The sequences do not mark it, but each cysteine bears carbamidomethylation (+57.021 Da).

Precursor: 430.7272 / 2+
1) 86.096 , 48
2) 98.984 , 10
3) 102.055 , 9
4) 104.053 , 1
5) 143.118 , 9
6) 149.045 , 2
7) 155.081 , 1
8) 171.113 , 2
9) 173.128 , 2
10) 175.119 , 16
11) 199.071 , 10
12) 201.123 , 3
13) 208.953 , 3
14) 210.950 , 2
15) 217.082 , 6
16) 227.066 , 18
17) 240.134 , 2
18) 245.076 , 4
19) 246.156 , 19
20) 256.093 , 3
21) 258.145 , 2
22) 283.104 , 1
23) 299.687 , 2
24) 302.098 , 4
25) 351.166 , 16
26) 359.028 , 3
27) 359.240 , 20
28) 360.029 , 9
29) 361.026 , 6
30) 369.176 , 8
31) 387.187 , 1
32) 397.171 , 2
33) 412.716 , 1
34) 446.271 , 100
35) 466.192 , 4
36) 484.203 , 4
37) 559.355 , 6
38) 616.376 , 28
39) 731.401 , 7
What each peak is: 175.119 = y1 | 246.156 = y2 | 359.240 = y3 | 446.271 = y4 | 559.355 = y5 | 616.376 = y6 | 731.401 = y7 | 245.076 = b2 | 302.098 = b3 | 299.687 = y6-H2O^2 | 227.066 = b2-H2O | 397.171 = b4-H2O | 484.203 = b5-H2O | 102.055 = a1 | 217.082 = a2 | 143.118 = internal-GL-CO | 171.113 = internal-GL | 173.128 = internal-LS-CO | 201.123 = internal-LS | 240.134 = internal-GLS-H2O | 258.145 = internal-GLS | 86.096 = immonium L/I
Peptide matches:
  EDGLSLAR, secure, 99%
Mods: none; Chemical formula: C35H61N11O14; Calculated monoisotopic mass: 859.4399 Da; Matched intensity: 79%; Bond coverage: 7 of 7; Protein: Colipase (CLPS, A0JNQ7); Position in protein: 48-55; Organism: Bos taurus; Precursor neutral mass: 859.440 Da; Order not shown by the fragments: none

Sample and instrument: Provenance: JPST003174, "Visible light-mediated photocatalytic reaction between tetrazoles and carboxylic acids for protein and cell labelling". Proteins were cut into peptides with trypsin. Fragmented by HCD.